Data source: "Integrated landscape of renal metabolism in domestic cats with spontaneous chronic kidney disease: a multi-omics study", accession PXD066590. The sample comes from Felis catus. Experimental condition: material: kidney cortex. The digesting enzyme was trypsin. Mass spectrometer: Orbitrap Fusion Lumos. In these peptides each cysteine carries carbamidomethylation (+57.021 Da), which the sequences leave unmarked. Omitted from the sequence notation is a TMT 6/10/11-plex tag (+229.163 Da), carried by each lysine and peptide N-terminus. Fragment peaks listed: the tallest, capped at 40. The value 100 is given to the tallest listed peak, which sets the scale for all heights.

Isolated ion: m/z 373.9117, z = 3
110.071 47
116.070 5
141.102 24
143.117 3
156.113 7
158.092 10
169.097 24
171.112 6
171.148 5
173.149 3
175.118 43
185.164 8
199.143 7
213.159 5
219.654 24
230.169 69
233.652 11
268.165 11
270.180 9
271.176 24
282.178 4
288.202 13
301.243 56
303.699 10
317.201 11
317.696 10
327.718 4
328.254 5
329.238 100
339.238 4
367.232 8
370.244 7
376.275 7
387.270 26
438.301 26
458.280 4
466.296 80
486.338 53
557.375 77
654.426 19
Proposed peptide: VHPAVVIR (0.99)
Chemical formula: C49[13C]4H91N14[15N]O11
Calculated monoisotopic mass: 1118.7127 Da
Explained intensity: 91%
Cleavages seen: 7 of 7
Residues whose order the peaks leave open: none
Assigned peaks:
ion	m/z
y1+	175.118
y2+	288.202
y3+	387.270
y4+	486.338
y5+	557.375
y6+	654.426
y6++	327.718
b1+	329.238
b2+	466.296
b2++	233.652
b3++	282.178
b4++	317.696
b5++	367.232
y1-NH3+	158.092
y2-NH3+	271.176
y3-NH3+	370.244
a1+	301.243
a2+	438.301
int(PA-CO)	141.102
int(AV-CO)	143.117
int(PA)	169.097
int(AV)	171.112
int(VV-CO)	171.148
int(VI-CO)	185.164
int(VV)	199.143
int(VI)	213.159
int(PAV)	268.165
int(AVV)	270.180
imm. H	110.071
intact tag	230.169